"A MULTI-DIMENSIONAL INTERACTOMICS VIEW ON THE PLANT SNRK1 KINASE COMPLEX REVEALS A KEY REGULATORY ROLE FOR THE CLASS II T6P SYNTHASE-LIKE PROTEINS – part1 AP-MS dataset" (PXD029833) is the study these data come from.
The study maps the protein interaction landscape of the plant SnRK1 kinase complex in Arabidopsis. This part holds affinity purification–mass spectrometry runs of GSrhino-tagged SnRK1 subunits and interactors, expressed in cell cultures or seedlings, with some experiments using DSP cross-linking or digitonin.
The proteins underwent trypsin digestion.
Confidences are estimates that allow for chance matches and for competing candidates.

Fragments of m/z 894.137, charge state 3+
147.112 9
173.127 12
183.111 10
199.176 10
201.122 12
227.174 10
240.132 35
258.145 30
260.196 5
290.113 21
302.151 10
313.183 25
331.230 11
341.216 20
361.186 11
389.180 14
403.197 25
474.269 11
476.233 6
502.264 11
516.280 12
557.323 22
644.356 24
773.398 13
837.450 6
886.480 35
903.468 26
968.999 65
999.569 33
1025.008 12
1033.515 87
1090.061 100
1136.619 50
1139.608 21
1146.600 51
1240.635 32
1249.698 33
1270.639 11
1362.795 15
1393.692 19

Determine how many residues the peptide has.
It has 24 residues.

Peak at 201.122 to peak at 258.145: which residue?
The match is glycine (G): gap 57.023, residue mass 57.021.

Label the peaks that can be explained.
147.11  y1+ +K
260.20  y2+ +L
331.23  y3+ +A
557.32  y5+ +PE
644.36  y6+ +S
773.40  y7+ +E
886.48  y8+ +L
999.57  y9+ +L
1136.62  y10+ +H
1249.70  y11+ +L
1362.80  y12+ +I
903.47  y16++
969.00  y17++ +M
1033.52  y18++ +E
1090.06  y19++ +L
1146.60  y20++ +L
1240.64  y22++ +GM
201.12  b2+ +VT
258.15  b3+ +G
389.18  b4+ +M
502.26  b5+ +L
837.45  y15-NH3++
1025.01  y18-NH3++
183.11  b2-H2O+
240.13  b3-H2O+
173.13  a2+
361.19  a4+
474.27  a5+
227.17  LL internal
290.11  TGM internal
302.15  GML internal
403.20  TGML internal

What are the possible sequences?
VTGMLLEMDQAEILHLLESPEALK
Confidence: 0.99
Not ruled out: none close